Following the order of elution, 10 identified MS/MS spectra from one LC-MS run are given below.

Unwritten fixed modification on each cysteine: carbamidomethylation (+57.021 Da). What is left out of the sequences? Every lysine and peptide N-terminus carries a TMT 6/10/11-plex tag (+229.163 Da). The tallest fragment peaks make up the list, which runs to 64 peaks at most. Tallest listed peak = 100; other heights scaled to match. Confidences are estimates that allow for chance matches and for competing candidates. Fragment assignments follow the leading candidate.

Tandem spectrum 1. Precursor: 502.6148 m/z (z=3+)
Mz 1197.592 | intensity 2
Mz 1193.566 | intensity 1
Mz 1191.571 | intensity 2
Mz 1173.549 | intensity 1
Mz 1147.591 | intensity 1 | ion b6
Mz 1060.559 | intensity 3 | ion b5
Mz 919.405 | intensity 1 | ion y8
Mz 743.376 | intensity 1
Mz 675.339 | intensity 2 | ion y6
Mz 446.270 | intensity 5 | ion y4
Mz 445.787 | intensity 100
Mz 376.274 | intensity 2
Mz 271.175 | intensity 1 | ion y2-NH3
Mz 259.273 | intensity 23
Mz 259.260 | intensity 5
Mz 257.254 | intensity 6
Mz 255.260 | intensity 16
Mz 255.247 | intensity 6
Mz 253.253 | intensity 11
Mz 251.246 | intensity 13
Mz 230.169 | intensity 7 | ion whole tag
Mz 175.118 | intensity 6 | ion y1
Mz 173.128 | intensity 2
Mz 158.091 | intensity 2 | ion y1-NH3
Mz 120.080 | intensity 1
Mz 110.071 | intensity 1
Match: KEDNDSALR, fairly confident
PTMs: only the fixed ones
Intensity explained: 13%
Protein's organism: Mytilus galloprovincialis
Precursor neutral mass: 1504.823 Da

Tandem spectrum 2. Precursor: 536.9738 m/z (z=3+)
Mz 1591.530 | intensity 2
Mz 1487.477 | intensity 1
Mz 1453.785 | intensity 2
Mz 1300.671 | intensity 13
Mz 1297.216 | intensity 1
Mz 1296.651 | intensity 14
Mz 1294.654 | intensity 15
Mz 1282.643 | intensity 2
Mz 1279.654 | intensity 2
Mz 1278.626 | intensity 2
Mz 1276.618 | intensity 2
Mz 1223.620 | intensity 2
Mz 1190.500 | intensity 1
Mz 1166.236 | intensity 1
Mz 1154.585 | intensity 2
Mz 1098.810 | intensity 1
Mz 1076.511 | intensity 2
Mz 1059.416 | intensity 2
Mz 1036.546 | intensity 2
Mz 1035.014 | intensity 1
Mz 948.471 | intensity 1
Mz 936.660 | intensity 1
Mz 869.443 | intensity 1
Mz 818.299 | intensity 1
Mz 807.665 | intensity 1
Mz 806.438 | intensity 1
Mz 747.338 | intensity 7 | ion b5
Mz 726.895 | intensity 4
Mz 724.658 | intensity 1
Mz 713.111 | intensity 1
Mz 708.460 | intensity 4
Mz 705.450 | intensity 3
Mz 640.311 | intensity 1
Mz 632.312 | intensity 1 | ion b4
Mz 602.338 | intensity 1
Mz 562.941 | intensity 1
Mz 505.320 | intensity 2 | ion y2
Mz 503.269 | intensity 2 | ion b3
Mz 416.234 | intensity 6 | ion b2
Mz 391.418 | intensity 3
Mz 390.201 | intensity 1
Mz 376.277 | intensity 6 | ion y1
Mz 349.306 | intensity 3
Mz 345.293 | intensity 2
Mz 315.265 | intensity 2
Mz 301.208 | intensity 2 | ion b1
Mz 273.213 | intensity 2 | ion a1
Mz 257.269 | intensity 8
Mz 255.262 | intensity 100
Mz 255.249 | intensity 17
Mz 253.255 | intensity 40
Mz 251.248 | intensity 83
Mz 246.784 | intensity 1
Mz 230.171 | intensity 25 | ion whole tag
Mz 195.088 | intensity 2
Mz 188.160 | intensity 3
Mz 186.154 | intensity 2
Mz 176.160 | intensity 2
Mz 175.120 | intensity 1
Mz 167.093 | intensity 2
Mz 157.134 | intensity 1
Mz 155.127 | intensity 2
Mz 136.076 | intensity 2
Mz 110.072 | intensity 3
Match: ADSEDKEK, fairly confident
PTMs: only the fixed ones
Intensity explained: 12%
Precursor neutral mass: 1607.900 Da

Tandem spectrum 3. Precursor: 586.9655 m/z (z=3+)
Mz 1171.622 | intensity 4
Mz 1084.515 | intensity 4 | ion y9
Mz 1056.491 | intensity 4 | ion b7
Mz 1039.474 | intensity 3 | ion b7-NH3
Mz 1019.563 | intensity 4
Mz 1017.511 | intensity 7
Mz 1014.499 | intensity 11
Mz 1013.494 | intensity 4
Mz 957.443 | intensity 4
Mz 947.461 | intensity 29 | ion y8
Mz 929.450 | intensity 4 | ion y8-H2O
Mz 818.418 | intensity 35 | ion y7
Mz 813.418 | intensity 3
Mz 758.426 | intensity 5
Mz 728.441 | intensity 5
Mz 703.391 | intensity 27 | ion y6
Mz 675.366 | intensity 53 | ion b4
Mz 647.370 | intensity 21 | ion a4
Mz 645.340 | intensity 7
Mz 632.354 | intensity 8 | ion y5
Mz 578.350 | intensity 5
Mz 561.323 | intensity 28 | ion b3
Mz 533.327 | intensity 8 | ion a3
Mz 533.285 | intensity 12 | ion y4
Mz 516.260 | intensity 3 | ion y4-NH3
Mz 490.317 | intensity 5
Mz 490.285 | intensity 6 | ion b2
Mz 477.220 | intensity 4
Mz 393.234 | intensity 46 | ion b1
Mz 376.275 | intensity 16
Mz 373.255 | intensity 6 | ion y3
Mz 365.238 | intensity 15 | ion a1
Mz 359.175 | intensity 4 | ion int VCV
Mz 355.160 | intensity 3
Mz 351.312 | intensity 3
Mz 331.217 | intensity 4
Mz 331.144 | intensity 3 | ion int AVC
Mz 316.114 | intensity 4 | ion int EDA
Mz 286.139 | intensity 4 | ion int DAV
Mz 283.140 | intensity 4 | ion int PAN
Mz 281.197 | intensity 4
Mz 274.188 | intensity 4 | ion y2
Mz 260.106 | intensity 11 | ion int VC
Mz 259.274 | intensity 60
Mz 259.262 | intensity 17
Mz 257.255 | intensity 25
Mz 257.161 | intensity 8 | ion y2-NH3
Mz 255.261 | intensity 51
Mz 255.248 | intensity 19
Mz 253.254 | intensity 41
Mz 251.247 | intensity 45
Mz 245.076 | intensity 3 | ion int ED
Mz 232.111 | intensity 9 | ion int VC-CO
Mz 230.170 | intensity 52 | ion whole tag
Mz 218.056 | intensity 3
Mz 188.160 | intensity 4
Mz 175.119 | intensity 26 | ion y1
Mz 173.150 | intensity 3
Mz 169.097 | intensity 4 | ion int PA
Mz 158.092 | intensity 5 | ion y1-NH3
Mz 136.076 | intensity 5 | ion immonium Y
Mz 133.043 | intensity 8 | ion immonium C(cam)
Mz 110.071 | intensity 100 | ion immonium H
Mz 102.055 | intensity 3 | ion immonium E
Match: YPANHEDAVCVVR, confident
PTMs: only the fixed ones
Intensity explained: 61%
Protein's organism: Mytilus galloprovincialis
Precursor neutral mass: 1757.875 Da

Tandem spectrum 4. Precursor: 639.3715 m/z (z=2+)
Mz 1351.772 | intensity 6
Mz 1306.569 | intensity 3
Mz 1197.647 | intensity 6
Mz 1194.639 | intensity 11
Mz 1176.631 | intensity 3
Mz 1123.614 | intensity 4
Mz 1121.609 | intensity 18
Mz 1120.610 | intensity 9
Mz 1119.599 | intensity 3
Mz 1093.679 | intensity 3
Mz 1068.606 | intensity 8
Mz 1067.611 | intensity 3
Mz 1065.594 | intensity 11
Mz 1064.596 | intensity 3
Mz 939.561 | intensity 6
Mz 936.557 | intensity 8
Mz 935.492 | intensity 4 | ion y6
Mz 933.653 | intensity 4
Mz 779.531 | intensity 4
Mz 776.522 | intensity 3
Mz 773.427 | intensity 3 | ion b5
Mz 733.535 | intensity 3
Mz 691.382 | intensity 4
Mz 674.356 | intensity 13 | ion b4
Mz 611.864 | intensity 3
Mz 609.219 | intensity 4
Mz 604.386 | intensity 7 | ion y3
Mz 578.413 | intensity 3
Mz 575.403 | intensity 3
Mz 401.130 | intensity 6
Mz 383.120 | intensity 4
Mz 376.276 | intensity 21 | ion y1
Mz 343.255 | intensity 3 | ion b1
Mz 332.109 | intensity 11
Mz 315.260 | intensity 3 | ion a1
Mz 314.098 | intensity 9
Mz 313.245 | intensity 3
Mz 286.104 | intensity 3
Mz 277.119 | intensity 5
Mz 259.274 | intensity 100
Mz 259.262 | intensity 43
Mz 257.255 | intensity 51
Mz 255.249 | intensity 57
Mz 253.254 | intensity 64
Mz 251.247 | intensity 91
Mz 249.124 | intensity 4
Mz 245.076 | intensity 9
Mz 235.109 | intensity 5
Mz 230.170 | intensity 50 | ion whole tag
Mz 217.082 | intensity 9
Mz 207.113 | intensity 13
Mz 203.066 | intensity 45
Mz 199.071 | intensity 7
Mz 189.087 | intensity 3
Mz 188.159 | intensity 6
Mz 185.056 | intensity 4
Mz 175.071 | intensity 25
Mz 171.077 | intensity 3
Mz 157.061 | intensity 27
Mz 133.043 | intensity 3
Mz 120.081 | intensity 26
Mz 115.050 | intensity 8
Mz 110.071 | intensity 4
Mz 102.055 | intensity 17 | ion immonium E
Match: LSEDVEK, fairly confident
PTMs: only the fixed ones
Intensity explained: 13%
Protein's organism: Mytilus galloprovincialis
Precursor neutral mass: 1276.728 Da

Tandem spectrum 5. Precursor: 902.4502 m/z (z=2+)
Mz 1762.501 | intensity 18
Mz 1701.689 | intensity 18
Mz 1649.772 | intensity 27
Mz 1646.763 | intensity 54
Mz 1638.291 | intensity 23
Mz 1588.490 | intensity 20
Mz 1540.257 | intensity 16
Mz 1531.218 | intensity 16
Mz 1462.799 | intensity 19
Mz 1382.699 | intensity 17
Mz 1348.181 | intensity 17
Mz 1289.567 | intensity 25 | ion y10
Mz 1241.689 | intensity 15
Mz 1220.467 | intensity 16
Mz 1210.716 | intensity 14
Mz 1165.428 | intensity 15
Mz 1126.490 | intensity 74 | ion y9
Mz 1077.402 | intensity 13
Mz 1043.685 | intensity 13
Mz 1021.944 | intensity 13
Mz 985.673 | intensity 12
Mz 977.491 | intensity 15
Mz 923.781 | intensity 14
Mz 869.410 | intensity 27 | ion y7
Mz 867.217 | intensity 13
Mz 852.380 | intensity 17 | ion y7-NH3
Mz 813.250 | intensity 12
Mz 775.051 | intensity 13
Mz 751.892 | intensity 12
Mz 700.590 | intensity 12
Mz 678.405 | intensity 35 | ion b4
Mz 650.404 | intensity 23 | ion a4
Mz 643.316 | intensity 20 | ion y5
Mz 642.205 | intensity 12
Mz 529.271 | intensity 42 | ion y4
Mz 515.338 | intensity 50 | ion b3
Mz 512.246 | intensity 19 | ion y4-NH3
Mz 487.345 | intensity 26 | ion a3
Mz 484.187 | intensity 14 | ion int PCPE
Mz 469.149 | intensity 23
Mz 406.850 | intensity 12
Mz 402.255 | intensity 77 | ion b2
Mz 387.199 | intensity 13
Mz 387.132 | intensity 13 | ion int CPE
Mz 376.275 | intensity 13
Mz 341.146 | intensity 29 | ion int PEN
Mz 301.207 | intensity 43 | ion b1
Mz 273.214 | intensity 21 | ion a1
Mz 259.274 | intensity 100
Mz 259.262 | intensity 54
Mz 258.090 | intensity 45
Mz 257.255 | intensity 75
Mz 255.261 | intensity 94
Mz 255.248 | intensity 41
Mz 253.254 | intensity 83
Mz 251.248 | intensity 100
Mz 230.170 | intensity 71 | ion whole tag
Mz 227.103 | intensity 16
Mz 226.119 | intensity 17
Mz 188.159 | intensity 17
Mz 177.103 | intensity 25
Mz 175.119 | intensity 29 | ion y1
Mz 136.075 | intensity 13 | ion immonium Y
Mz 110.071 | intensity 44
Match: ATLYPCPENPQER, confident
PTMs: only the fixed ones
Intensity explained: 35%
Protein's organism: Mytilus galloprovincialis
Precursor neutral mass: 1802.886 Da

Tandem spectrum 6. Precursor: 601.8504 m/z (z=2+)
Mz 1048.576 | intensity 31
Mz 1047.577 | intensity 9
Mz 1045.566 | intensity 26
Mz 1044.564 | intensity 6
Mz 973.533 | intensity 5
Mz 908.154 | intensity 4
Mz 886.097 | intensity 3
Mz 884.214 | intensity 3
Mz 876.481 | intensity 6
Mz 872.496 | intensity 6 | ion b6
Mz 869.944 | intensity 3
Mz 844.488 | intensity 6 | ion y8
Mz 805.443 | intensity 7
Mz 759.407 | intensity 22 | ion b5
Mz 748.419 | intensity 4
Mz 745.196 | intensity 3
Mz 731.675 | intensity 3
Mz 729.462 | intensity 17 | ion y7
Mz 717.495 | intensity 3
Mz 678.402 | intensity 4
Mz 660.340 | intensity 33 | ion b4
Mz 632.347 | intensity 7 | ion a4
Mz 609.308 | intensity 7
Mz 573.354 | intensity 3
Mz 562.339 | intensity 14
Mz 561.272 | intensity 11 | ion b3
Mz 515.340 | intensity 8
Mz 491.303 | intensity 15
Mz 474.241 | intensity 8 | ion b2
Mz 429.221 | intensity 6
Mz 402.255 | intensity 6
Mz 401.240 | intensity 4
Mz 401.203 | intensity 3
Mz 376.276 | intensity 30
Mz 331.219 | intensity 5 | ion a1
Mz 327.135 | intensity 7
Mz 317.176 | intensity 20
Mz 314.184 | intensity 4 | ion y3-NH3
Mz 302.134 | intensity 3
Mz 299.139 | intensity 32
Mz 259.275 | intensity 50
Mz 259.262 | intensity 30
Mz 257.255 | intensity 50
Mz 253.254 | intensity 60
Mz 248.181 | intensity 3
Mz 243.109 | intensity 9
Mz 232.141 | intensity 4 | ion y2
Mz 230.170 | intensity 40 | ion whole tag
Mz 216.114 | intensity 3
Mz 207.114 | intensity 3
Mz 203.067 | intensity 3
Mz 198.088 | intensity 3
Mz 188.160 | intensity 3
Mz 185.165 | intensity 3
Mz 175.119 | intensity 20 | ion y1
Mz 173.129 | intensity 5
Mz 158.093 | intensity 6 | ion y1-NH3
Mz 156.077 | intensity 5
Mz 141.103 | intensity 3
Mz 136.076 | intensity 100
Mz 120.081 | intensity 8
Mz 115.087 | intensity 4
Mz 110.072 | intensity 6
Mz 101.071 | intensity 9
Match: EDSVVLVGR, confident
PTMs: only the fixed ones
Intensity explained: 23%
Protein's organism: Mytilus galloprovincialis
Precursor neutral mass: 1201.686 Da

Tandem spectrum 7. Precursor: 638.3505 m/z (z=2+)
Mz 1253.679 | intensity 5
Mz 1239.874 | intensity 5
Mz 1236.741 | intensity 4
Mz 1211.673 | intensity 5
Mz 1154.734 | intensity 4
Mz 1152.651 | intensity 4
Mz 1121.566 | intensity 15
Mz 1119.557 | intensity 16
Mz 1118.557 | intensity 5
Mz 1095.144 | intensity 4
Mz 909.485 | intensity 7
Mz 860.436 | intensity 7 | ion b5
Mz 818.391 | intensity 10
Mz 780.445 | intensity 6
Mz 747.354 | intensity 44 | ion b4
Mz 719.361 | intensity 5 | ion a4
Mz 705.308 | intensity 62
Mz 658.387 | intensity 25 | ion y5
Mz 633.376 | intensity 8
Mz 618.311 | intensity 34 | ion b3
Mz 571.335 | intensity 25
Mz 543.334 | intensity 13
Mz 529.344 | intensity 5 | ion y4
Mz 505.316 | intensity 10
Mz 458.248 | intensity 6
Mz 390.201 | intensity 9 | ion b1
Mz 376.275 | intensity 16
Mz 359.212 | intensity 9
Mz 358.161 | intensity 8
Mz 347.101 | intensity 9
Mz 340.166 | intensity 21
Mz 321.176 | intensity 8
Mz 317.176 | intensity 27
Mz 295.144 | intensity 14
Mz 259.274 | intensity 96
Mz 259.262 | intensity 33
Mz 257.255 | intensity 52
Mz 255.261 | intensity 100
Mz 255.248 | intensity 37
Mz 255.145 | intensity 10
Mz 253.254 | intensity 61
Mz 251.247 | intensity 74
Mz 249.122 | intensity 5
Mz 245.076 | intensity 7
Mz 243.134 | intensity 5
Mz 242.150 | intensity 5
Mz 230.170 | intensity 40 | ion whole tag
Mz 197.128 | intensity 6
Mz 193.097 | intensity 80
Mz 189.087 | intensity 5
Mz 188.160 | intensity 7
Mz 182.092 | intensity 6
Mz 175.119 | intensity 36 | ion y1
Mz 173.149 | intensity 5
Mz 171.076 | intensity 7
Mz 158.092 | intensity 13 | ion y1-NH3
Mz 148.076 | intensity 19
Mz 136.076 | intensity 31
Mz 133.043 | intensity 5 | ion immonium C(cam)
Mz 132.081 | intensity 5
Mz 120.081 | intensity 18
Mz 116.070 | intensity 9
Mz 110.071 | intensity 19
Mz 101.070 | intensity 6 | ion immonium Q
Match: CIDEIQLR, fairly confident
PTMs: only the fixed ones
Intensity explained: 18%
Protein's organism: Mytilus galloprovincialis
Precursor neutral mass: 1274.686 Da

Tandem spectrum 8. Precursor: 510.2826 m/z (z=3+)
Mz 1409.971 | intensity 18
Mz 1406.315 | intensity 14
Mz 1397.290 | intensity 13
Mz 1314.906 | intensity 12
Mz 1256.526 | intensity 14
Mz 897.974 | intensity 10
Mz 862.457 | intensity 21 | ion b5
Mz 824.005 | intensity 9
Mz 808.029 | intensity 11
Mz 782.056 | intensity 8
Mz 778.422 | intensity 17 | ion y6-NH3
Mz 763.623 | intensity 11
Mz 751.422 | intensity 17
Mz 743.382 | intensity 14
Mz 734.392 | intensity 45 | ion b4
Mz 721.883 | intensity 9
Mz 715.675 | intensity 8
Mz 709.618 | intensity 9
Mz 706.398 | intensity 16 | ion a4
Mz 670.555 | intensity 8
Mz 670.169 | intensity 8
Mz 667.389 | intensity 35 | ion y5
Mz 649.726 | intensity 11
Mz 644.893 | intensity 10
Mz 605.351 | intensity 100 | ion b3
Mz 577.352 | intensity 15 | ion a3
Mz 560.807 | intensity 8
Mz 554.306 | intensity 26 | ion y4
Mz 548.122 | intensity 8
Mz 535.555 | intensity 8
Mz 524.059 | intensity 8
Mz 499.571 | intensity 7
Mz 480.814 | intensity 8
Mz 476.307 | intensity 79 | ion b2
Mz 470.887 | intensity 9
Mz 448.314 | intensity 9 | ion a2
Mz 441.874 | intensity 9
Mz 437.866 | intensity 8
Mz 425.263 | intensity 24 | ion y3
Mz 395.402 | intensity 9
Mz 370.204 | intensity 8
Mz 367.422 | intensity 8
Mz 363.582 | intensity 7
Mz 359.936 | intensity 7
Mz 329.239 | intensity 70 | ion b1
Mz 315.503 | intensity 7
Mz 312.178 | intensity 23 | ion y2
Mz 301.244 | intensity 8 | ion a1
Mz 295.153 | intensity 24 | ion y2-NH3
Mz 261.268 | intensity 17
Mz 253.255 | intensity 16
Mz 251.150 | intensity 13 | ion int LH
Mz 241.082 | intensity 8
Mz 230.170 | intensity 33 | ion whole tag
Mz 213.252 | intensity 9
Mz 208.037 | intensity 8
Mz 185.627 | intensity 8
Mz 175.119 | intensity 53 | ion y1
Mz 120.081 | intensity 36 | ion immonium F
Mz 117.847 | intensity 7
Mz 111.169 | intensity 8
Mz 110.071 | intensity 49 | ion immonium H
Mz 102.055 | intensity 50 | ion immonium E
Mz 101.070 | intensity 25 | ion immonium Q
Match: VFEEQLELHR, confident
PTMs: only the fixed ones
Intensity explained: 65%
Protein's organism: Mytilus galloprovincialis
Precursor neutral mass: 1527.826 Da

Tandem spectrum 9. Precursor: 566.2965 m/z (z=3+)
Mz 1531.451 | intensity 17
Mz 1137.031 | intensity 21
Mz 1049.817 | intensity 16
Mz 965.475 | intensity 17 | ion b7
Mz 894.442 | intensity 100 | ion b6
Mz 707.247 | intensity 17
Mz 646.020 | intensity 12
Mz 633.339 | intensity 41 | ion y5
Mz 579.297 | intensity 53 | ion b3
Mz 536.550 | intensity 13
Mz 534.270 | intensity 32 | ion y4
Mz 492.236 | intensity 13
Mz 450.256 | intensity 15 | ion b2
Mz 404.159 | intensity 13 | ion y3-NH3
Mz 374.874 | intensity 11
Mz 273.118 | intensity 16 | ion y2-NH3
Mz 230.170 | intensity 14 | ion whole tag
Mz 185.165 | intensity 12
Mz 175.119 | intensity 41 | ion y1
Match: YGELSDAVVIMDR, confident
PTMs: only the fixed ones
Intensity explained: 72%
Protein's organism: Mytilus galloprovincialis
Precursor neutral mass: 1695.868 Da

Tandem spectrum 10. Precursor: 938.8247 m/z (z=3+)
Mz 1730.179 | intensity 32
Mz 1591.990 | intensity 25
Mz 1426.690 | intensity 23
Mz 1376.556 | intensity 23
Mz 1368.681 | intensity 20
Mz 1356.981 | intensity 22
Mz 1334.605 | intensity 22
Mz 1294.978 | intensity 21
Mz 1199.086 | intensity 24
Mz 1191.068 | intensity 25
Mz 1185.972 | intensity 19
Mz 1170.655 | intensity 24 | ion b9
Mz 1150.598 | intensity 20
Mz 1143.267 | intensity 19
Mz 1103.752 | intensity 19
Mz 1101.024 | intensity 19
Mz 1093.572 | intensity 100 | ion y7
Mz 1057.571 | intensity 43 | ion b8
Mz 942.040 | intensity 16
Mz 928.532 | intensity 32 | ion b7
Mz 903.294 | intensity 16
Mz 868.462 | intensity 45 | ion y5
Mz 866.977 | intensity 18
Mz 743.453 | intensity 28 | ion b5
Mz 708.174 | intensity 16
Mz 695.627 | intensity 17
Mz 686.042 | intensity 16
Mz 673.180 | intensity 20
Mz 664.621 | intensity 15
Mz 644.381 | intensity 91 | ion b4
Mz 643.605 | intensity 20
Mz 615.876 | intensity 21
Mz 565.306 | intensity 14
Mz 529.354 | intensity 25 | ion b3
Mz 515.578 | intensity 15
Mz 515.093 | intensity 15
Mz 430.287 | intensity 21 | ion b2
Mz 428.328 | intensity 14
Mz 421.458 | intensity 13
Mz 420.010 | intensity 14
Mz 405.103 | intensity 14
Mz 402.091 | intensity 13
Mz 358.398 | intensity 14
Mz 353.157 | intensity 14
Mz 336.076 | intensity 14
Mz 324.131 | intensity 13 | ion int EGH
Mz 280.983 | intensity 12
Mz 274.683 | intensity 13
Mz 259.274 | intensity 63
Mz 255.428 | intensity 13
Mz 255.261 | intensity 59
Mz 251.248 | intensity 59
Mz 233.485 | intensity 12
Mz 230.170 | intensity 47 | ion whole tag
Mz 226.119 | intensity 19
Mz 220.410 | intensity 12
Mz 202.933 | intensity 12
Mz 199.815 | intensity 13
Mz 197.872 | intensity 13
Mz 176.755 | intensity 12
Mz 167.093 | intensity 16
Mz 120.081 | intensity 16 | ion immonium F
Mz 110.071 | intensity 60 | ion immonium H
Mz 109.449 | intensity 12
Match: TVVDVGQELIDEGHPQSEEFK, fairly confident
PTMs: only the fixed ones
Intensity explained: 35%
Protein's organism: Mytilus galloprovincialis
Precursor neutral mass: 2813.452 Da

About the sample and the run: The specimen is from Mytilus galloprovincialis. Hemolymph pools centrifuged into hemocytes and serum; urea/thiourea/CHAPS lysis, acetone precipitation, TCEP/IAA, trypsin digestion; TMT-10plex labelling (5 control, 5 infected), high-pH reversed-phase fractionation into 8 fractions; nanoLC-MS/MS on LTQ-Orbitrap Elite. Digestion of the proteins employed trypsin. Spectra were acquired on LTQ Orbitrap Elite.